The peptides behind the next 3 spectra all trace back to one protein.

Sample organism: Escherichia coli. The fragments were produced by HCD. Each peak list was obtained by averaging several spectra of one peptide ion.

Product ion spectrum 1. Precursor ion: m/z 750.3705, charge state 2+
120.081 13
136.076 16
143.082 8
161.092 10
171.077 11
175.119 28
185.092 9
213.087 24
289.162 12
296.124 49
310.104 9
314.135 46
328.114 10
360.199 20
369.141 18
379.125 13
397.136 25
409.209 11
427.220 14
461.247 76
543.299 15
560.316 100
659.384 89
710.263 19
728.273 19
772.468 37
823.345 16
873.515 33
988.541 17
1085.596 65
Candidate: Q[Gln->pyro-Glu]DTSPDTLVVTANR
Reliability: almost certain
Other contenders: none in contention
Assigned peaks:
| m/z | ion |
|---|---|
| 175.12 | y1+ |
| 289.16 | y2+ |
| 360.20 | y3+ |
| 461.25 | y4+ |
| 560.32 | y5+ |
| 659.38 | y6+ |
| 772.47 | y7+ |
| 873.52 | y8+ |
| 988.54 | y9+ |
| 1085.60 | y10+ |
| 543.30 | y10++ |
| 328.11 | b3+ |
| 728.27 | b7+ |
| 310.10 | b3-H2O+ |
| 397.14 | b4-H2O+ |
| 710.26 | b7-H2O+ |
| 823.35 | b8-H2O+ |
| 185.09 | int(SP) |
| 213.09 | int(PD) |
| 296.12 | int(PDT-H2O) |
| 314.14 | int(PDT) |
| 427.22 | int(PDTL) |

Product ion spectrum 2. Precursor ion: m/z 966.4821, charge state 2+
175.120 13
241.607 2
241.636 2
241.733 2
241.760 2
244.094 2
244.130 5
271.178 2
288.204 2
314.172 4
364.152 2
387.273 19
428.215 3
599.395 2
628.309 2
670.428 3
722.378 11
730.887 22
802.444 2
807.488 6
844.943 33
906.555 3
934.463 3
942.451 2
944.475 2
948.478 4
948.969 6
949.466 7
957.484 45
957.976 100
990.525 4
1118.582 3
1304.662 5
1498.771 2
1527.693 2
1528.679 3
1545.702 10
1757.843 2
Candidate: QDIDRWQSTSVNDVLR
Reliability: almost certain
Other contenders: none in contention
Assigned peaks:
| m/z | ion |
|---|---|
| 175.12 | y1+ |
| 288.20 | y2+ |
| 387.27 | y3+ |
| 802.44 | y7+ |
| 990.53 | y9+ |
| 1118.58 | y10+ |
| 1304.66 | y11+ |
| 730.89 | y12++ |
| 844.94 | y14++ |
| 244.09 | b2+ |
| 628.31 | b5+ |
| 942.45 | b7+ |
| 1545.70 | b13+ |
| 1757.84 | b15+ |
| 271.18 | y2-NH3+ |
| 722.38 | y12-NH3++ |
| 1527.69 | b13-H2O+ |
| 1528.68 | b13-NH3+ |
| 957.48 | prec-H2O++ |
| 957.98 | prec-NH3++ |
| 428.22 | int(VNDV) |

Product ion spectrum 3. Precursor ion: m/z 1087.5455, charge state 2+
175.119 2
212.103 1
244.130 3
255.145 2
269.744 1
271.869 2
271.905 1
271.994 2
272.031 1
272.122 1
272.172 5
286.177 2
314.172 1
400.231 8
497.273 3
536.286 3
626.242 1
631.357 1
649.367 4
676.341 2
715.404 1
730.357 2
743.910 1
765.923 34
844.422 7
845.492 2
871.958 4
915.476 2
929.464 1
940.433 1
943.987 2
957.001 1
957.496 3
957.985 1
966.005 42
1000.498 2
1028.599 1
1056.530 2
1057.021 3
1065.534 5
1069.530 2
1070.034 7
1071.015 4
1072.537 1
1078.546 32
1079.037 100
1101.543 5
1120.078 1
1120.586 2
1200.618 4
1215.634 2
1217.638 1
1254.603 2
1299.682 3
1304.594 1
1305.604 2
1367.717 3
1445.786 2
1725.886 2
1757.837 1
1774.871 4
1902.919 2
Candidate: QDTSPDTLVVTANRFEQPR
Reliability: almost certain
Other contenders: none in contention
Assigned peaks:
| m/z | ion |
|---|---|
| 175.12 | y1+ |
| 272.17 | y2+ |
| 400.23 | y3+ |
| 676.34 | y5+ |
| 1217.64 | y10+ |
| 715.40 | y12++ |
| 765.92 | y13++ |
| 871.96 | y15++ |
| 915.48 | y16++ |
| 966.01 | y17++ |
| 1056.53 | b10+ |
| 1774.87 | b16+ |
| 1902.92 | b17+ |
| 1000.50 | b18++ |
| 255.15 | y2-NH3+ |
| 929.46 | y7-NH3+ |
| 1101.54 | y9-NH3+ |
| 1200.62 | y10-NH3+ |
| 1299.68 | y11-NH3+ |
| 1725.89 | y15-NH3+ |
| 957.00 | y17-H2O++ |
| 957.50 | y17-NH3++ |
| 626.24 | b6-H2O+ |
| 940.43 | b9-NH3+ |
| 1757.84 | b16-NH3+ |
| 1078.55 | prec-H2O++ |
| 1079.04 | prec-NH3++ |
| 957.99 | y17-NH3++ isotope |

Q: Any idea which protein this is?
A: Vitamin B12 transporter BtuB (btuB, P06129).

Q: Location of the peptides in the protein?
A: QDTSPDTLVVTANR (21-34), QDTSPDTLVVTANRFEQPR (21-39), QDIDRWQSTSVNDVLR (52-67).

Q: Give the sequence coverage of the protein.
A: Coverage by residue: 35 of 614 (6%).